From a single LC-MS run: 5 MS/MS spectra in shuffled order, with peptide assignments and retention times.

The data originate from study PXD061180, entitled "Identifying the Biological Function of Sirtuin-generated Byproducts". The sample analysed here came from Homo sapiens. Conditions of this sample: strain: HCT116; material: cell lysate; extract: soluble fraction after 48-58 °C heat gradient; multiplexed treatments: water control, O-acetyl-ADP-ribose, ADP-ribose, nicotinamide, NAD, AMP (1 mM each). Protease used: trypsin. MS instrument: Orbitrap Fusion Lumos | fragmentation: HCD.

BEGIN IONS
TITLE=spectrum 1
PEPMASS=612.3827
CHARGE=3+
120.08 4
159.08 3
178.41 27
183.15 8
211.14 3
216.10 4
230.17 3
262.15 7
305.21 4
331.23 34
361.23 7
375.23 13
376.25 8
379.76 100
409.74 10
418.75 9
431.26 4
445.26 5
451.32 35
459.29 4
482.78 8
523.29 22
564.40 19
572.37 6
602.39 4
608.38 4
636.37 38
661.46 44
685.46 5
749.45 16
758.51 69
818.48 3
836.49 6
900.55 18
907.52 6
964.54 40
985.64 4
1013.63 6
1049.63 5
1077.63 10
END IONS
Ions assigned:
451.32: y1
564.40: y2
661.46: y3
331.23: y3^2+
758.51: y4
379.76: y4^2+
376.25: b1
523.29: b2
636.37: b3
749.45: b4
836.49: b5
907.52: b6
964.54: b7
1077.63: b8
459.29: b2-CH4SO
572.37: b3-CH4SO
685.46: b4-CH4SO
818.48: b5-H2O
900.55: b7-CH4SO
1013.63: b8-CH4SO
608.38: a3
1049.63: a8
159.08: int SA
183.15: int LP-CO
211.14: int LP
216.10: int SAG
305.21: cleaved tag
Call: (tmtpro)-AM(ox)LISAGLPPLK(tmtpro)
Match confidence: 99%
Alternative assignments: none found
Recorded at 78.9 min

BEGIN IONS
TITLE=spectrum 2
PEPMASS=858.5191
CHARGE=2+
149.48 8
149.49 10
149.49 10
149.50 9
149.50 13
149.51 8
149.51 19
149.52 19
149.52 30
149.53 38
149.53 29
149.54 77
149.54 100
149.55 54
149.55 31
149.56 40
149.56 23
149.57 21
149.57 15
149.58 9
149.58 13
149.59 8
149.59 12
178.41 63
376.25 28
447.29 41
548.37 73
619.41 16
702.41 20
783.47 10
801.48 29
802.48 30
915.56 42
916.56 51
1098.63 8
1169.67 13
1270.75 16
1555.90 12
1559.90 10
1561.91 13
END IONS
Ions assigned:
548.37: y2
619.41: y3
915.56: y6
376.25: b1
447.29: b2
702.41: b5
801.48: b6
783.47: b6-H2O
802.48: b6 isotope
Call: (tmtpro)-AAPASVPAQAPK(tmtpro)
Match confidence: 99%
Alternative assignments: none found
Recorded at 17.5 min

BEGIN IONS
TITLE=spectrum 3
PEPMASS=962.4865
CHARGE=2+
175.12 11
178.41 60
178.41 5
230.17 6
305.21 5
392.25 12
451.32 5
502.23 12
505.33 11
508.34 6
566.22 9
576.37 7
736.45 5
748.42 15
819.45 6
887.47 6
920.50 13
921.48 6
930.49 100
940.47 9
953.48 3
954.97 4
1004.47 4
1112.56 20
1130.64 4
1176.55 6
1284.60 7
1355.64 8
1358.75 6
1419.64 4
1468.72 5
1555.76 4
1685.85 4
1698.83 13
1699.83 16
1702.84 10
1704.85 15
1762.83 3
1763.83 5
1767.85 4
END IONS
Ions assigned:
175.12: y1
566.22: y4
1004.47: y8
1176.55: y10
1419.64: y13
392.25: b1
505.33: b2
576.37: b3
748.42: b5
819.45: b6
920.50: b7
1130.64: b9
1358.75: b11
502.23: y4-CH4SO
940.47: y8-CH4SO
1112.56: y10-CH4SO
1284.60: y12-CH4SO
1355.64: y13-CH4SO
1468.72: y14-CH4SO
1685.85: b14-CH4SO
930.49: precursor-CH4SO^2+
953.48: precursor-H2O^2+
305.21: cleaved tag
Call: (tmtpro)-SIAGDATPLLDEM(ox)DR
Match confidence: 99%
Alternative assignments: none found
Recorded at 39.1 min

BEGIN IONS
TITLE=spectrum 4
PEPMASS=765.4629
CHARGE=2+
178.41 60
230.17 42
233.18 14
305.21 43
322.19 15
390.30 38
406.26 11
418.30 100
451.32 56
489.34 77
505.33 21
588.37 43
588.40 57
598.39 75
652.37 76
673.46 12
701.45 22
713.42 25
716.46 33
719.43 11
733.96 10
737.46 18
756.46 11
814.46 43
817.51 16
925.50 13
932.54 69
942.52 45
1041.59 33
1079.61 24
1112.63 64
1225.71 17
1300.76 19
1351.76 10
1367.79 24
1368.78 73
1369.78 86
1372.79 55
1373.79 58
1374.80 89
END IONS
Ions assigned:
451.32: y1
598.39: y2
713.42: y3
814.46: y4
942.52: y5
1041.59: y6
1112.63: y7
418.30: b1
489.34: b2
588.40: b3
716.46: b4
817.51: b5
932.54: b6
1079.61: b7
925.50: y5-NH3
390.30: a1
756.46: precursor-H2O^2+
305.21: cleaved tag
Call: (tmtpro)-IAVQTDFK(tmtpro)
Match confidence: 99%
Alternative assignments: none found
Recorded at 39.4 min

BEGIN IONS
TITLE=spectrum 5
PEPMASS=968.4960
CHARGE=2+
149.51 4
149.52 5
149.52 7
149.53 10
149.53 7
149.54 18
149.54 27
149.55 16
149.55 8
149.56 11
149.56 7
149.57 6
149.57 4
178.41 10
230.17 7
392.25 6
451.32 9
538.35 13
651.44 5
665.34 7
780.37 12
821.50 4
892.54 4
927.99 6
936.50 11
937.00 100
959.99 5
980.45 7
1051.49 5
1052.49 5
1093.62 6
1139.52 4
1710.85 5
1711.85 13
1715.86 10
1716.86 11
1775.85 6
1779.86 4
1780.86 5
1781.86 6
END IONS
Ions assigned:
451.32: y1
538.35: y2
651.44: y3
392.25: b1
665.34: b4
780.37: b5
980.45: b7
1051.49: b8
821.50: y5-CH4SO
892.54: y6-CH4SO
936.50: precursor-CH4SO^2+
1052.49: b8 isotope
Call: (tmtpro)-SASDDAEASM(ox)ISK(tmtpro)
Match confidence: 99%
Alternative assignments: none found
Recorded at 12.6 min